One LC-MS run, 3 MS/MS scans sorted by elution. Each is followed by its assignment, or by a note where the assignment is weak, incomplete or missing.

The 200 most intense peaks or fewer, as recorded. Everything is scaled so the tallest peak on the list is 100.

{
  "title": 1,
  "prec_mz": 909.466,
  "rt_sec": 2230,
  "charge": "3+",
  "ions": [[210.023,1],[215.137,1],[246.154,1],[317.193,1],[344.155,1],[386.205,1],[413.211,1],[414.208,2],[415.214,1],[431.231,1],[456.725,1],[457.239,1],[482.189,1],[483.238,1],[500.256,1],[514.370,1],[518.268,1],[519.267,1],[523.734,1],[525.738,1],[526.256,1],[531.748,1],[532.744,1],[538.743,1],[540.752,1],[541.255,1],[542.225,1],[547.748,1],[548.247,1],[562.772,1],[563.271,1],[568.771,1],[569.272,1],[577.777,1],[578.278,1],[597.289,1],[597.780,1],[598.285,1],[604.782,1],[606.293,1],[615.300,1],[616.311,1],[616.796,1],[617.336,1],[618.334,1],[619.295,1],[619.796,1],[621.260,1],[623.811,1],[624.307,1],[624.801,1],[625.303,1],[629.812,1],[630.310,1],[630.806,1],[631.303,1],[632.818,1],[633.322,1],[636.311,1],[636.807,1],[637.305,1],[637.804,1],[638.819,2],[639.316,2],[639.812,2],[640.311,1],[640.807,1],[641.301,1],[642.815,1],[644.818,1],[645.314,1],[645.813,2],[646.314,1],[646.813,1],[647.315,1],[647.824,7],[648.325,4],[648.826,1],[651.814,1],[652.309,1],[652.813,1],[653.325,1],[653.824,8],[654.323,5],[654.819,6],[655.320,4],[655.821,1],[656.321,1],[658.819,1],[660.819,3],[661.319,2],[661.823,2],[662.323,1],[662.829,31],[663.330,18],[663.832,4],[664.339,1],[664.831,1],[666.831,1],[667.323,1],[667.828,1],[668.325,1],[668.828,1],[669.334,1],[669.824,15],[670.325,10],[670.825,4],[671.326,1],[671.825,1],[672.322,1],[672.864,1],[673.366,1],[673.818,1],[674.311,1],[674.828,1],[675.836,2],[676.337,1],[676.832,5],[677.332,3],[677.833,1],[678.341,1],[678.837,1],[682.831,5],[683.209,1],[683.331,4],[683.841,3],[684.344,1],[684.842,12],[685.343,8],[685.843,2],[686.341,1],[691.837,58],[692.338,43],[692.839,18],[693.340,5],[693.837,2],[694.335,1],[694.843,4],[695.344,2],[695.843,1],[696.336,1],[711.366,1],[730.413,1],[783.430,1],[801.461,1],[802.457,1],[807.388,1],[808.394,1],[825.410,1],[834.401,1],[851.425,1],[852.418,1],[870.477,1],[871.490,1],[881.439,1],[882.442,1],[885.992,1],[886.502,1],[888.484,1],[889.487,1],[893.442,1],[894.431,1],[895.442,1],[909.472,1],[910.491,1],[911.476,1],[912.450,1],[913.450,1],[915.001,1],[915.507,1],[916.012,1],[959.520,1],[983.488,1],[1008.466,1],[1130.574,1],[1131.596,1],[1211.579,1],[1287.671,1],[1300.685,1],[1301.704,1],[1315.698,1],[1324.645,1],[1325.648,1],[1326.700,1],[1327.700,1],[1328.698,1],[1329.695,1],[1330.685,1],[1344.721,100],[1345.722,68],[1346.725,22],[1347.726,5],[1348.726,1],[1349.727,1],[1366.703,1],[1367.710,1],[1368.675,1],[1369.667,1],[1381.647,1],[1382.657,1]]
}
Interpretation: no reliable match

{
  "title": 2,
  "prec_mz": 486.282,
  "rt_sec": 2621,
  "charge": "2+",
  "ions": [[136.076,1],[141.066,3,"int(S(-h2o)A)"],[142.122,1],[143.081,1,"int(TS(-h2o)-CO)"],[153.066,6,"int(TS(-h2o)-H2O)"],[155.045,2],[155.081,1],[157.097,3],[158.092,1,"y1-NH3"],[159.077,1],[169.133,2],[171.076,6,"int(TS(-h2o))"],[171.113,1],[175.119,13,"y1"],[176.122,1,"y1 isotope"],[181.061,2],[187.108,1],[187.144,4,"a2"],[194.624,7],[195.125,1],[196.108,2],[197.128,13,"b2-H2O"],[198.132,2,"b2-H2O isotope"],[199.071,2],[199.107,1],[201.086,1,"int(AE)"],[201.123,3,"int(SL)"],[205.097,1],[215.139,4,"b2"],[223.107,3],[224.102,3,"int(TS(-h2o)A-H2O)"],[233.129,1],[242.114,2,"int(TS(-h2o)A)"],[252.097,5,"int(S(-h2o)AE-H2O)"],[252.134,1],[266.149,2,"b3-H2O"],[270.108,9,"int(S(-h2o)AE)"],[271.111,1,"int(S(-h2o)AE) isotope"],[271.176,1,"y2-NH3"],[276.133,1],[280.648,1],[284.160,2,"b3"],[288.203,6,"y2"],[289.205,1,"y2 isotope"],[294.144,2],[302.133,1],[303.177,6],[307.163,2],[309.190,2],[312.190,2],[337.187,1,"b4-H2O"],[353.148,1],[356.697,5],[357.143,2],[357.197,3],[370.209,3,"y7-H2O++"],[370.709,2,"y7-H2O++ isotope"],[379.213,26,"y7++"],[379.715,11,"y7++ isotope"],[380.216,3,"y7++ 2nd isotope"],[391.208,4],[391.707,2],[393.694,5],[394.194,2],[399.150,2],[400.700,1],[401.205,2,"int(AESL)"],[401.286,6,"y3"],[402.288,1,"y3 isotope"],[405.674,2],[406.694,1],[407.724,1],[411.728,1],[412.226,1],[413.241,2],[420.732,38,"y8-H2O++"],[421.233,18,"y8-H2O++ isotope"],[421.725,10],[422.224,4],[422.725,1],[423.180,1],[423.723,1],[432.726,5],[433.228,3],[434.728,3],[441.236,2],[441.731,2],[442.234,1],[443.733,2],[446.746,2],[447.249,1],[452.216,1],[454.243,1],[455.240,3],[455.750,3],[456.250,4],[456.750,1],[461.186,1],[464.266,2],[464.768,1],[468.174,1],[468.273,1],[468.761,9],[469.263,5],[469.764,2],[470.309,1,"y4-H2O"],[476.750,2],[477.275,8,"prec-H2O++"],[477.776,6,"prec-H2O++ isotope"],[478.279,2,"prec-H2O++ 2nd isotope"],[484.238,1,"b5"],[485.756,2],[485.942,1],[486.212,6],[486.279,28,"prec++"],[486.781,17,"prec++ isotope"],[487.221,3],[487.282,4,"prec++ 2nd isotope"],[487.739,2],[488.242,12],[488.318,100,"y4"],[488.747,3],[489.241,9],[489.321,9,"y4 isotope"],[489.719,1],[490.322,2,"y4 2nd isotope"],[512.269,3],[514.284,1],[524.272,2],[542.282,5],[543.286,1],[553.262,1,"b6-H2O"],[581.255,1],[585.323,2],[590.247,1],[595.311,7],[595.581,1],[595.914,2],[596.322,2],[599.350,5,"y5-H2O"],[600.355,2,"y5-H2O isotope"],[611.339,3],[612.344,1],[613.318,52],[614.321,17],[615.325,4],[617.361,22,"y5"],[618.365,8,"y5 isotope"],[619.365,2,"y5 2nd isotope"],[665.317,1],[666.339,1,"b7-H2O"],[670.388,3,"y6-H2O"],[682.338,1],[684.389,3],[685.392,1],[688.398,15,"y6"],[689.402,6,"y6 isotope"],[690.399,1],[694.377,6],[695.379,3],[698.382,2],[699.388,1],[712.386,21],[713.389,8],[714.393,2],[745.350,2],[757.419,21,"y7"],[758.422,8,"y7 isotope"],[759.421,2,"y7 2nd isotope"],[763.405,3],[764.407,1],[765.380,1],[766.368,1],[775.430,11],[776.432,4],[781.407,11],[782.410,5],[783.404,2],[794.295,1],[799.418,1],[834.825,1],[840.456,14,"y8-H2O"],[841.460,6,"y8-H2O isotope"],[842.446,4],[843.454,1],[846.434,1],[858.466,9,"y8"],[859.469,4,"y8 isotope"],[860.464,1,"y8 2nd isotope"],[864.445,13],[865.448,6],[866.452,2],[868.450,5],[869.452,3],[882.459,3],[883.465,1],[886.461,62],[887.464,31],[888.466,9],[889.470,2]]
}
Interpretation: LTS(-h2o)AESLLR - fair; else LT(-h2o)SAESLLR - speculative
The site of the modification is ambiguous.

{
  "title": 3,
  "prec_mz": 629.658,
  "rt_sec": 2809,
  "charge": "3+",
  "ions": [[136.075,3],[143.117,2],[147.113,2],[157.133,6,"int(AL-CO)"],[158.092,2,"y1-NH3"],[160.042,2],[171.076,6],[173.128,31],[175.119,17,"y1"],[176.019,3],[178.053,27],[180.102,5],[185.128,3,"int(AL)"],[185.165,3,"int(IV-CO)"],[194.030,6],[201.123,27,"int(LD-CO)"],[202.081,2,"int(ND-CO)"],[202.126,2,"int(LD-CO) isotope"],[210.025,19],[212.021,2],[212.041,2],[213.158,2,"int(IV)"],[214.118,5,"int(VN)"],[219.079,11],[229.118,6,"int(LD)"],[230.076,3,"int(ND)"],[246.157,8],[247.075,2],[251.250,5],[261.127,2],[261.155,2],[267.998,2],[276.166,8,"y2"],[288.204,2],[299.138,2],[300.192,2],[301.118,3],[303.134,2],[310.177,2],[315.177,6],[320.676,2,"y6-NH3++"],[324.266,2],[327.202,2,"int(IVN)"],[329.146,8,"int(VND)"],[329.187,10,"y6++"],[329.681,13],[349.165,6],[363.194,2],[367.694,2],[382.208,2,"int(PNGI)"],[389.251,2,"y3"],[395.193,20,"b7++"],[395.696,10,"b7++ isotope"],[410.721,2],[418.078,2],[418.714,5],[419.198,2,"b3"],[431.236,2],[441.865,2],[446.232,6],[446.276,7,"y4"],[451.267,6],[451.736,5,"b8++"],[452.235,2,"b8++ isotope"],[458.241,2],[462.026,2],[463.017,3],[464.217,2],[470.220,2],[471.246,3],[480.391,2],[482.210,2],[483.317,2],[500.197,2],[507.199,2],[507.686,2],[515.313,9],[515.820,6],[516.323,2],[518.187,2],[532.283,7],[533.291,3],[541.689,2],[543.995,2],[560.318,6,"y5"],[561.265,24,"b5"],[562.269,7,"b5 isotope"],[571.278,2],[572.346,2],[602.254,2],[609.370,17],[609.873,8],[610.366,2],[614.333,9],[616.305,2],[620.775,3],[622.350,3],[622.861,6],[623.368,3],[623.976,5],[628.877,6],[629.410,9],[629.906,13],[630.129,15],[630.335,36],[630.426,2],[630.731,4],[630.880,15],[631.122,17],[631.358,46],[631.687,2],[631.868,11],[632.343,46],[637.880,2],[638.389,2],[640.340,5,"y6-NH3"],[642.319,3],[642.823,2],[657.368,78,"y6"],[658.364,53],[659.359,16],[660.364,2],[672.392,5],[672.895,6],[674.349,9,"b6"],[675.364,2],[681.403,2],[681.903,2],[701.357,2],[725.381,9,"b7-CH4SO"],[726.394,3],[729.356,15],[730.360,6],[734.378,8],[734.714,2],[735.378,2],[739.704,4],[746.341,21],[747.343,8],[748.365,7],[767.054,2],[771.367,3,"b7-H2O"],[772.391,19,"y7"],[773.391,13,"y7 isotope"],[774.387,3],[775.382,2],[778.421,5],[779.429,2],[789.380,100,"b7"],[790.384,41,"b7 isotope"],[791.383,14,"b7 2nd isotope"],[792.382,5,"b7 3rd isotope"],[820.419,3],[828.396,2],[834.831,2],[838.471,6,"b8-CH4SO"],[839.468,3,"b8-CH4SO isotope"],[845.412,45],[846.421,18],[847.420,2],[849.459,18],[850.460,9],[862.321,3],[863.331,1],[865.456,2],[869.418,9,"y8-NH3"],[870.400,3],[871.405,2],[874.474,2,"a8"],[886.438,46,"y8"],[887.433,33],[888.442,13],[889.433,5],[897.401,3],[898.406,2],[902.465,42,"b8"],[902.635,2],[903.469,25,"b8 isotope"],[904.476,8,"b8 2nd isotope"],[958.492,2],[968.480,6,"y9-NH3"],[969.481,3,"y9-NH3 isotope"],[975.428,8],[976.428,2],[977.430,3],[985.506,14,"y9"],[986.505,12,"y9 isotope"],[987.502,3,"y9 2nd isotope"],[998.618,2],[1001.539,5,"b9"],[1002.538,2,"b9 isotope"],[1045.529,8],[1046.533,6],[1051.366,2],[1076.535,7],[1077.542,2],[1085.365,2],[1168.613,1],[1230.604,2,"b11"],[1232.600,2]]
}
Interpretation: M(ox)KE(me)AALDIVNDPNGITR - tentative; else M(ox)K(me)EAALDIVNDPNGITR - tentative
The site of the modification is ambiguous.

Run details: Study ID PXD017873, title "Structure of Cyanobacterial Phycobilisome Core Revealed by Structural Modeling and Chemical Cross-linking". The sample was taken from Synechocystis sp. PCC 6803 substr. GT-S. The study aims to model the structure of the cyanobacterial phycobilisome core and its coupling to the photosystems. Isolated phycobilisome core preparations were cross-linked with an isotope-coded cross-linker, and the cross-links were identified by mass spectrometry. The cross-link restraints were combined with homology modeling. Conditions of this sample: treatment: BS3 chemical cross-linking. The enzyme used for digestion was trypsin. Instrument: Q Exactive HF.